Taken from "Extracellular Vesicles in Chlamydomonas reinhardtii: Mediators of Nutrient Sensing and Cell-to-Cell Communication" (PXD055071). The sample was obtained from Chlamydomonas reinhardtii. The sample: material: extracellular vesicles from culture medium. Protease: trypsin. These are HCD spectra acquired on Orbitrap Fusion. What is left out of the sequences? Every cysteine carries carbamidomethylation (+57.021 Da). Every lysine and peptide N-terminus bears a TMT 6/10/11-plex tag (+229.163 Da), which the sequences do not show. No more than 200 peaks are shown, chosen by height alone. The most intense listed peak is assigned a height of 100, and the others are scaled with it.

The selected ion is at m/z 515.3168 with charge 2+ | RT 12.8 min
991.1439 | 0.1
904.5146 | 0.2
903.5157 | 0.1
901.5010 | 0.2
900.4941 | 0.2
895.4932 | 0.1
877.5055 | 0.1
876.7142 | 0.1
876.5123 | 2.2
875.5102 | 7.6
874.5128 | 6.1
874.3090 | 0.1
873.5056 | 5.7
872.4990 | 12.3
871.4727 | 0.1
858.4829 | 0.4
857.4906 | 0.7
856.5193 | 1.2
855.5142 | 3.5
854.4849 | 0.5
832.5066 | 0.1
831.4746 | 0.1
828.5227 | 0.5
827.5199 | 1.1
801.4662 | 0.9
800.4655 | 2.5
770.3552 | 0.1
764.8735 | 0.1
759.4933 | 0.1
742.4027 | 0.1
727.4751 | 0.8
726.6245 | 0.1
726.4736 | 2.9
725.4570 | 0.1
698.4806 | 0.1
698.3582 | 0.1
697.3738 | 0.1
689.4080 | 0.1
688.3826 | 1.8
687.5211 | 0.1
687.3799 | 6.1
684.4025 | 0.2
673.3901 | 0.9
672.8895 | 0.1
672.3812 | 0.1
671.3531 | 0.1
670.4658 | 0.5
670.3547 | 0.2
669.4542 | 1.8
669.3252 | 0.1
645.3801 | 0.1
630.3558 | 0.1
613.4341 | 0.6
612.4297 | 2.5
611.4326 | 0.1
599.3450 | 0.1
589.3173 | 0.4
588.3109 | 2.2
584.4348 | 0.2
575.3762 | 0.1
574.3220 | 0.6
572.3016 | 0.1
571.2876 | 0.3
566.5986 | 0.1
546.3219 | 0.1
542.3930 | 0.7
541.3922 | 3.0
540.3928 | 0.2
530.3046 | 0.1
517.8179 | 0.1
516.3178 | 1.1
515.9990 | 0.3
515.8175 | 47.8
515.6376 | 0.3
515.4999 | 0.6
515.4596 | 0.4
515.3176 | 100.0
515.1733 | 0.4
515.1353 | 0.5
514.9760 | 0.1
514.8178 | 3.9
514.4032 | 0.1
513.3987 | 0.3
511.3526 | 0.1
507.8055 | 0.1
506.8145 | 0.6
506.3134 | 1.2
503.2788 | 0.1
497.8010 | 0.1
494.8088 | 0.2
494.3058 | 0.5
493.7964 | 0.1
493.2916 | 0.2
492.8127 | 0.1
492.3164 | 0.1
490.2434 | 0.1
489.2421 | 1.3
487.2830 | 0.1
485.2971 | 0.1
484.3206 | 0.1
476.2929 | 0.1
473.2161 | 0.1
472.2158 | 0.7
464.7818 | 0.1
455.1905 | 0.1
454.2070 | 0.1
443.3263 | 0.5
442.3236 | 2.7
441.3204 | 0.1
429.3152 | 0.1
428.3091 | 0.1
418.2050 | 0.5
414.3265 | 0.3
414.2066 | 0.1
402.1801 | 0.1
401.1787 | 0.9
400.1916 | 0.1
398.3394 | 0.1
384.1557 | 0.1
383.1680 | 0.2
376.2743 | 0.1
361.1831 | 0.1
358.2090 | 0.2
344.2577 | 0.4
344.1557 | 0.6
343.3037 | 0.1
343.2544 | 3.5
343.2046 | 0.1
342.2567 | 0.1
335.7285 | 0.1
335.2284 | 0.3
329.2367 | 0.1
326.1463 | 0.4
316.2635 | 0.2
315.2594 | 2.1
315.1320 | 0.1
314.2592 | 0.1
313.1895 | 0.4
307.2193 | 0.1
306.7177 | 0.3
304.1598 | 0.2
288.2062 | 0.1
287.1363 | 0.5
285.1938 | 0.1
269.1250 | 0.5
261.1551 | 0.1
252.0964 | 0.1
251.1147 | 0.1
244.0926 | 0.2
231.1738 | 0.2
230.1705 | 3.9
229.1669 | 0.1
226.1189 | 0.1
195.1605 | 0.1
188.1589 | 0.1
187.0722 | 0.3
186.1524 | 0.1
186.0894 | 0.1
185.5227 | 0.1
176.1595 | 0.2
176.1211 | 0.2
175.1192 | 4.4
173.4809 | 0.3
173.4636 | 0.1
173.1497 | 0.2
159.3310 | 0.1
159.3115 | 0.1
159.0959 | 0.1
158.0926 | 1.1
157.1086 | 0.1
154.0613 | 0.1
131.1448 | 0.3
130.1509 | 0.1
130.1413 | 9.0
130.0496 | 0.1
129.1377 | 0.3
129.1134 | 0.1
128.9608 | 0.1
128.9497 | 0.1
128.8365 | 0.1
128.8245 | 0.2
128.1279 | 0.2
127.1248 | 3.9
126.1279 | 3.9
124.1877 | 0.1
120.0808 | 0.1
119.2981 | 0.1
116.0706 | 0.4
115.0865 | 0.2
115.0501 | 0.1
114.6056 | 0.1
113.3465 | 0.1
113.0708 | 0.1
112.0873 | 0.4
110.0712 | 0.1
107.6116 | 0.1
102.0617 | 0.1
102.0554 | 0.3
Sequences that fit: {"IVVAGGER": "99%"}
Calculated mass: 1028.6181 Da; Intensity explained: 62%; Cleavages seen: 7 of 7; Protein: Kelch repeat protein (CHLRE_03g192350v5, A8IWE8); Protein positions: 344-351; Species: Chlamydomonas reinhardtii; Neutral mass: 1028.619 Da; Order not shown by the fragments: none
Fragment matches: 175.1192 [y1], 304.1598 [y2], 361.1831 [y3], 418.2050 [y4], 489.2421 [y5], 588.3109 [y6], 687.3799 [y7], 343.2544 [b1], 442.3236 [b2], 541.3922 [b3], 612.4297 [b4], 669.4542 [b5], 726.4736 [b6], 855.5142 [b7], 157.1086 [y1-H2O], 158.0926 [y1-NH3], 287.1363 [y2-NH3], 344.1557 [y3-NH3], 400.1916 [y4-H2O], 401.1787 [y4-NH3], 472.2158 [y5-NH3], 571.2876 [y6-NH3], 670.3547 [y7-NH3], 315.2594 [a1], 414.3265 [a2], 513.3987 [a3], 584.4348 [a4], 698.4806 [a6], 827.5199 [a7], 506.3134 [parent-H2O++], 515.3176 [parent++], 115.0501 [internal GG], 186.0894 [internal AGG], 187.0722 [internal GE], 244.0926 [internal GGE], 315.1320 [internal AGGE], 102.0554 [imm E], 112.0873 [imm R-NH3], 129.1134 [imm R], 230.1705 [intact tag], 126.1279 [reporter ion], 127.1248 [reporter ion], 128.1279 [reporter ion], 129.1377 [reporter ion], 130.1413 [reporter ion], 131.1448 [reporter ion], 159.0959 [y1-NH3 M+1], 176.1211 [y1 M+1], 231.1738 [intact tag M+1], 316.2635 [a1 M+1], 344.2577 [b1 M+1], 402.1801 [y4-NH3 M+1], 443.3263 [b2 M+1], 473.2161 [y5-NH3 M+1], 490.2434 [y5 M+1], 506.8145 [parent-H2O++ M+1], 514.4032 [a3 M+1], 542.3930 [b3 M+1], 589.3173 [y6 M+1], 613.4341 [b4 M+1], 671.3531 [y7-NH3 M+1], 688.3826 [y7 M+1], 727.4751 [b6 M+1], 828.5227 [a7 M+1], 856.5193 [b7 M+1]